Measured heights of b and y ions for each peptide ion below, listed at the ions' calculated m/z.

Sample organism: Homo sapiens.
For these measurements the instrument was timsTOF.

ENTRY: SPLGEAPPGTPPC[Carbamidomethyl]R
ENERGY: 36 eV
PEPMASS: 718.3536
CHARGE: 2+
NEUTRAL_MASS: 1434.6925
#mz	Relative intensity	assignment
298.176	76	b(3)
355.198	173	b(4)
432.202	127	y(3)
484.240	608	b(5)
529.255	578	y(4)
555.277	999	b(6)
630.303	277	y(5)
652.330	218	b(7)
687.324	221	y(6)
784.377	167	y(7)
806.404	218	b(9)
881.430	776	y(8)
907.452	190	b(10)
952.467	422	y(9)
1081.510	212	y(10)
1101.557	159	b(12)
1138.531	195	y(11)
1251.615	130	y(12)

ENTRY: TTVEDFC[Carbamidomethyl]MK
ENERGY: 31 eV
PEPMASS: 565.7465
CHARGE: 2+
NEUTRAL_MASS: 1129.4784
#mz	Relative intensity	assignment
278.153	136	y(2)
438.184	666	y(3)
546.241	404	b(5)
585.252	431	y(4)
700.279	568	y(5)
829.322	999	y(6)
928.390	568	y(7)
1029.438	120	y(8)

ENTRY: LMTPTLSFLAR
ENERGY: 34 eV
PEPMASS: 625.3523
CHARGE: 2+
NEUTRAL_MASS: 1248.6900
#mz	Relative intensity	assignment
245.132	685	b(2)
346.180	380	b(3)
506.309	495	y(4)
593.341	847	y(5)
706.425	666	y(6)
807.472	999	y(7)
904.525	885	y(8)
1005.573	989	y(9)
1136.613	533	y(10)

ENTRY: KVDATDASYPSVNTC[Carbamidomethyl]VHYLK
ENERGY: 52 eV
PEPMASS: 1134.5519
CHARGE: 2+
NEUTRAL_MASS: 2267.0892
#mz	Relative intensity	assignment
515.282	606	b(5)
560.319	654	y(4)
630.309	535	b(6)
659.388	511	y(5)
701.346	749	b(7)
788.378	844	b(8)
951.442	178	b(9)
1135.527	999	b(11)
1317.662	297	y(11)
1480.725	535	y(12)

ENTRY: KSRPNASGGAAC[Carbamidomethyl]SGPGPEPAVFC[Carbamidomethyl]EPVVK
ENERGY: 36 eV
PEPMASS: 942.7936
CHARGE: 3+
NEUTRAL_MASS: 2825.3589
#mz	Relative intensity	assignment
442.302	177	y(4)
622.794	146	b(13)^2
686.352	999	y(12)^2
835.416	615	y(16)^2
878.444	215	y(7)
997.517	500	b(11)
1145.602	669	y(10)

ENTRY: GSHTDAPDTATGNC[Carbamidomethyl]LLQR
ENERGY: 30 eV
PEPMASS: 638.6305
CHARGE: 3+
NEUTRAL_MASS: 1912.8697
#mz	Relative intensity	assignment
282.120	215	b(3)
303.178	515	y(2)
383.167	431	b(4)
416.262	999	y(3)
430.724	550	y(7)^2
441.683	473	b(9)^2
477.202	759	b(10)^2
481.248	473	y(8)^2
498.194	365	b(5)
516.766	479	y(9)^2
527.725	544	b(11)^2
529.346	293	y(4)
567.290	592	y(10)^2
569.231	658	b(6)
689.376	574	y(5)
781.311	371	b(8)
803.419	586	y(6)
806.357	515	b(16)^2
860.441	999	y(7)
882.359	383	b(9)
953.396	293	b(10)
961.488	455	y(8)
1032.526	311	y(9)
1133.573	395	y(10)

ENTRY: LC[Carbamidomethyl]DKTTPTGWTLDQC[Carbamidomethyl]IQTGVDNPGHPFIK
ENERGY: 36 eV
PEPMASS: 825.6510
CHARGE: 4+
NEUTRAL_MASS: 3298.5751
#mz	Relative intensity	assignment
274.122	449	b(2)
389.149	533	b(3)
459.223	694	b(8)^2
504.318	559	y(4)
512.764	999	y(9)^2
517.244	618	b(4)
580.774	220	b(10)^2
590.809	212	y(11)^2
618.292	390	b(5)
631.298	711	b(11)^2
687.840	491	b(12)^2
705.362	745	y(13)^2
719.339	533	b(6)
761.904	677	y(14)^2
795.451	965	y(7)
841.920	914	y(15)^2
889.398	212	b(15)^2
905.949	745	y(16)^2
909.494	161	y(8)
917.440	229	b(8)
963.462	203	y(17)^2
974.461	288	b(9)
1020.004	313	y(18)^2
1024.521	423	y(9)
1160.541	76	b(10)
1180.611	398	y(11)
1192.079	474	y(21)^2
1409.717	652	y(13)

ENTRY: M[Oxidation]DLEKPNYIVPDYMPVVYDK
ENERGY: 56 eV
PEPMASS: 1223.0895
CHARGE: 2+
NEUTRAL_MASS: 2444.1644
#mz	Relative intensity	assignment
425.203	984	y(3)
505.196	898	b(4)
524.271	970	y(4)
633.291	724	b(5)
720.393	999	y(6)
844.387	840	b(7)
851.433	449	y(7)
1219.603	709	b(10)
1226.576	434	y(10)
1431.682	492	b(12)

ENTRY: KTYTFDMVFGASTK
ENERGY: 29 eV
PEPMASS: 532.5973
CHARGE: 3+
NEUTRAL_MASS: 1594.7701
#mz	Relative intensity	assignment
406.230	678	y(4)
463.251	984	y(5)
494.261	481	b(4)
610.320	999	y(6)
641.329	693	b(5)
709.388	561	y(7)
756.356	992	b(6)
840.428	350	y(8)
887.397	408	b(7)
955.455	350	y(9)

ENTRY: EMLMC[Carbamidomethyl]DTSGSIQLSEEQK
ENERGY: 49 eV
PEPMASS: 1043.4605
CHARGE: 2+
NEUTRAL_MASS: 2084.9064
#mz	Relative intensity	assignment
374.174	712	b(3)
404.214	534	y(3)
533.257	999	y(4)
620.289	301	y(5)
861.431	630	y(7)

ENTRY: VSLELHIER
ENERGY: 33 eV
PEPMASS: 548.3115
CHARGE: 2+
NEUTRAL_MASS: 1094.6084
#mz	Relative intensity	assignment
304.162	250	y(2)
417.246	292	y(3)
429.234	254	b(4)
554.305	999	y(4)
667.389	446	y(5)
679.377	396	b(6)
792.461	154	b(7)
796.431	258	y(6)
909.515	223	y(7)
996.547	319	y(8)

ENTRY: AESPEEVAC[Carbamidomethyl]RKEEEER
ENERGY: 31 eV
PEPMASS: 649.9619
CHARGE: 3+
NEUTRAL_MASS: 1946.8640
#mz	Relative intensity	assignment
288.119	851	b(3)
304.162	939	y(2)
514.214	653	b(5)
562.247	692	y(4)
568.262	999	y(8)^2
603.780	633	y(9)^2
643.257	445	b(6)
653.314	485	y(10)^2
717.836	910	y(11)^2
782.357	504	y(12)^2
830.883	554	y(13)^2
874.399	880	y(14)^2
938.921	613	y(15)^2

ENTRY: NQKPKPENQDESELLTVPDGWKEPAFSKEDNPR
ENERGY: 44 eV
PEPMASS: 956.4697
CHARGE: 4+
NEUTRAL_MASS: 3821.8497
#mz	Relative intensity	assignment
386.215	195	y(3)
580.788	616	y(10)^2
590.291	836	b(10)^2
596.352	622	b(5)
630.284	69	y(5)
709.357	459	y(12)^2
819.392	408	b(14)^2
822.447	220	b(7)
845.411	232	y(7)
875.934	484	b(15)^2
926.458	434	b(16)^2
936.490	346	b(8)
936.947	999	y(16)^2
975.992	509	b(17)^2
986.482	314	y(17)^2
992.480	126	y(8)
1037.005	484	y(18)^2
1093.547	515	y(19)^2
1203.582	452	b(21)^2
1289.612	320	y(11)